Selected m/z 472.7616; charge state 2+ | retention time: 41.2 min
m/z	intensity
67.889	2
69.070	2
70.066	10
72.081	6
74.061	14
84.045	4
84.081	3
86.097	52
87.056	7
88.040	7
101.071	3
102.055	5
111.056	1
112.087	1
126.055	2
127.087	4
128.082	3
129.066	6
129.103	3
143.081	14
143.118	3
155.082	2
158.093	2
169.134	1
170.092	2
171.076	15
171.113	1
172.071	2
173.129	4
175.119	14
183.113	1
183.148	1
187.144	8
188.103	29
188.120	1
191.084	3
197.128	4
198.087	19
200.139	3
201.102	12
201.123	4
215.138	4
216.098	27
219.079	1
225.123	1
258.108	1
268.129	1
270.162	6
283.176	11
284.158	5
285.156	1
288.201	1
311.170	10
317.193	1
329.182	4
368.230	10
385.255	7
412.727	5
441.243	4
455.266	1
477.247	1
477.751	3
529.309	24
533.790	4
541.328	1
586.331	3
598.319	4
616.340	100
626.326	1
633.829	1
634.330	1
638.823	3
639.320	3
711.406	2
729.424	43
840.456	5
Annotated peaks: imm. P at 70.066 | imm. T at 74.061 | imm. L/I at 86.097 | a1 at 87.056 | imm. R-NH3 at 112.087 | y1-NH3 at 158.093 | IS-CO internal at 173.129 | y1 at 175.119 | IS-H2O internal at 183.113 | TI-CO internal at 187.144 | a2 at 188.103 | TI-H2O internal at 197.128 | b2-H2O at 198.087 | IS internal at 201.123 | TI internal at 215.138 | b2 at 216.098 | y2 at 288.201 | b3-H2O at 311.170 | b3 at 329.182 | y3-NH3 at 368.230 | y3 at 385.255 | y5 at 529.309 | y6 at 616.340 | y7 at 729.424
Candidate sequences:
  NTISGSPIR (prob. 0.99)
Elemental formula: C39H69N13O14; Theoretical neutral mass: 943.5087 Da; Precursor mass error: -0.0 ppm; Explained intensity: 69%; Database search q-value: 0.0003; Protein: glutathione-disulfide reductase (CHLRE_09g396252v5, A0A2K3DEK4); Residues: 434-442; Taxon: Chlamydomonas reinhardtii; Neutral mass: 943.509 Da; Order not shown by the fragments: N1-T2, G5-S6

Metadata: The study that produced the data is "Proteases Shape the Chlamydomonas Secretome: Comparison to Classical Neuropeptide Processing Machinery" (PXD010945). The sample material stems from Chlamydomonas reinhardtii. The sample: material: soluble secretome of mating gametes; extract: SDS-PAGE gel slice, tryptic digest. The peptides result from digestion with trypsin. Note that the instrument was Orbitrap Fusion.